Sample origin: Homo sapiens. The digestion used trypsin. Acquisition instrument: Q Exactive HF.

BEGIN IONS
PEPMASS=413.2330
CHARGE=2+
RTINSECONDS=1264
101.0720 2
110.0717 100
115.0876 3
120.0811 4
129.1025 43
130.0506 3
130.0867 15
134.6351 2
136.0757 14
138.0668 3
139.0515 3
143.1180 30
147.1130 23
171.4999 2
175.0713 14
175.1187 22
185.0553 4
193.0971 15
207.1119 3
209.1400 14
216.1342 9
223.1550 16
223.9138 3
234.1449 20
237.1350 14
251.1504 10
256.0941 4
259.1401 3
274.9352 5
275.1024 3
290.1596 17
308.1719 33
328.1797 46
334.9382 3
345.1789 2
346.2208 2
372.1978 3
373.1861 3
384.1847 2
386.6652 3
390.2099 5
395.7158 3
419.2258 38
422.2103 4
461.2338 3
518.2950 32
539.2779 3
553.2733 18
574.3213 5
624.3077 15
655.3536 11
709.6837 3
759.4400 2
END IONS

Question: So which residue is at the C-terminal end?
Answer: Lysine (K)

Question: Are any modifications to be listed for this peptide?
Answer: Negative.

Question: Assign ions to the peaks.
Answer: 147.1130 = y(1) +K | 234.1449 = y(2) +S | 419.2258 = y(4) +GQ | 518.2950 = y(5) +V | 655.3536 = y(6) +H | 328.1797 = y(6)(2+) | 308.1719 = b(3) +GLH | 129.1025 = y(1)-H2O | 130.0867 = y(1)-NH3 | 216.1342 = y(2)-H2O | 345.1789 = y(3)-NH3 | 290.1596 = b(3)-H2O | 143.1180 = a(2) | 209.1400 = internal-HV-CO | 223.1550 = internal-LH-CO | 237.1350 = internal-HV | 251.1504 = internal-LH | 101.0720 = imm. Q | 110.0717 = imm. H

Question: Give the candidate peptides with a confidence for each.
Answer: GLHVGQSK - firm, 99%

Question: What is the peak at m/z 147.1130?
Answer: Ion: y(1). m/z: 147.1130. Corresponds to the last residue (K), charge 1+.

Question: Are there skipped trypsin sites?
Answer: The peptide contains none.

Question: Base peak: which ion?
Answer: m/z 110.0717 is labelled imm. H, which refers to the immonium ion of histidine.